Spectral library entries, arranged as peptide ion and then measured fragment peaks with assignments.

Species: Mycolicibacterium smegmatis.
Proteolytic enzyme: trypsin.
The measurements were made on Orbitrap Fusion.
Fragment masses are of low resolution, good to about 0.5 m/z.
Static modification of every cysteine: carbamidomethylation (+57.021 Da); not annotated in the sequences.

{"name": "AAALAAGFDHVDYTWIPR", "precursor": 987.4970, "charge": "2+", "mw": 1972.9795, "peaks": [[129.11,39],[130.17,34],[136.14,50,"Y immonium"],[143.07,42,"b2"],[147.12,30],[159.11,36,"W immonium"],[169.15,34],[171.17,25],[173.08,22],[175.14,53,"y1"],[183.31,25],[185.11,97],[193.09,30],[200.13,22],[201.15,28],[213.20,89],[214.12,100,"b3"],[227.17,22],[240.12,24],[242.14,24],[243.04,22],[244.17,29],[256.22,31],[272.22,64,"y2"],[284.24,36],[285.20,38],[298.14,28],[299.20,39,"a4"],[327.21,59,"b4"],[354.12,38],[357.14,28],[370.31,27,"a5"],[371.19,28],[385.21,26,"y3"],[398.27,30,"b5"],[426.26,22],[470.24,23],[472.22,22],[497.34,22],[557.29,25],[559.21,26],[571.33,27,"y4"],[590.22,26],[591.20,23],[593.49,24],[600.48,23],[639.21,23],[672.35,33,"y5"],[703.53,32],[753.45,27,"y12^2+"],[754.20,23],[789.30,35],[835.49,48,"y6"],[836.55,22,"y6 isotope"],[888.44,30],[923.97,23],[925.37,22,"b10"],[950.51,48,"y7"],[978.38,34,"precursor-18^2+"],[1045.56,27],[1046.54,26],[1049.54,39,"y8"],[1186.64,39,"y9"],[1187.66,27,"y9 isotope"]]}
Match confidence: 0.99

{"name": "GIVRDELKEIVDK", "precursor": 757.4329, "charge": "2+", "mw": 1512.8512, "peaks": [[129.11,60,"y1-18"],[130.09,41],[147.10,43,"y1"],[159.03,18],[171.08,15,"b2"],[175.09,25],[185.10,23],[213.09,12],[214.19,19],[217.03,21],[225.16,18],[226.17,19],[232.12,19],[243.00,13],[244.20,13],[262.18,53,"y2"],[269.15,14],[288.21,15],[345.49,21],[354.26,15],[354.96,15],[361.14,51,"y3"],[390.15,13],[415.68,14],[424.32,20],[456.34,18,"b8^2+ or y4-18"],[506.42,19],[511.93,32],[520.86,100,"b9^2+"],[524.20,21,"b5-17"],[541.06,16],[546.57,23],[563.61,29],[576.46,15],[577.59,54,"b10^2+"],[578.40,16],[612.19,18],[626.99,37,"b11^2+"],[632.29,14],[636.01,22],[654.10,20],[669.56,16],[670.38,21,"b6"],[684.49,18,"b12^2+"],[693.33,25],[718.01,19],[736.21,16],[737.59,13],[783.49,35,"b7"],[787.27,13],[800.66,17],[801.72,15],[875.56,14],[910.03,15],[911.53,48,"b8"],[973.29,18],[1013.48,13],[1037.49,25],[1040.58,47,"b9"],[1153.62,24,"b10"],[1224.78,14,"a11"],[1252.71,17,"b11"],[1263.65,47],[1264.67,35]]}
Match confidence: 0.99